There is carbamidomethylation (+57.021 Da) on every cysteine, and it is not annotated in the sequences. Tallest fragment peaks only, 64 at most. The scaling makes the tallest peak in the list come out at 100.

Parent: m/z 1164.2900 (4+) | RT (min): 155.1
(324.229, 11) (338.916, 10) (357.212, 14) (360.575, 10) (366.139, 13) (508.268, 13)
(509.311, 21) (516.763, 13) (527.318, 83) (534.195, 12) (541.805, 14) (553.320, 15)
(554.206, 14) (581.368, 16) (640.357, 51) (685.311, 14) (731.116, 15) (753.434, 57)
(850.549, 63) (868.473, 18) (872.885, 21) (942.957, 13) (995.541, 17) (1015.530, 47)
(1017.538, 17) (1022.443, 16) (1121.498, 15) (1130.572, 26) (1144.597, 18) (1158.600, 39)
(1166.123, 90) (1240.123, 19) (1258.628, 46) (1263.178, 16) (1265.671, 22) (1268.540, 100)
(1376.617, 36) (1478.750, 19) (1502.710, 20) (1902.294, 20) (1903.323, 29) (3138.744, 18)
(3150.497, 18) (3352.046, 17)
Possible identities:
1. AVVKEPLLPPEDDTRDNVYYYDEEGGGEEDQDFDLSQLHR with an M+1 precursor (confidence 0.75)
2. AVVKEPLLPPEDDTRDN(+0.98)VYYYDEEGGGEEDQDFDLSQLHR (confidence 0.15)
Protein match: Cadherin-1 (CDH1, P12830)
Position in protein: 735-774
Protein's organism: Homo sapiens
Measured neutral mass: 4653.131 Da (M+1 peak)
Peaks accounted for under the best match:
m/z 324.229: internal PLL
m/z 508.268: y8++
m/z 509.311: b5-H2O
m/z 527.318: b5
m/z 553.320: y4
m/z 640.357: y5
m/z 753.434: y6
m/z 850.549: b8
m/z 868.473: y7
m/z 1015.530: y8
m/z 1022.443: y18-NH3++
m/z 1130.572: y9
m/z 1258.628: y10
m/z 1268.540: y32+++
m/z 1502.710: y12
m/z 1902.294: y32++

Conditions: Derived from Homo sapiens. Sample details: material: colon mucosa biopsy (sigmoid); clinical group: healthy control; method: nanoLC C18, Q Exactive Plus, positive DDA, label-free. Digestion was done with trypsin. Fragmentation mode: HCD.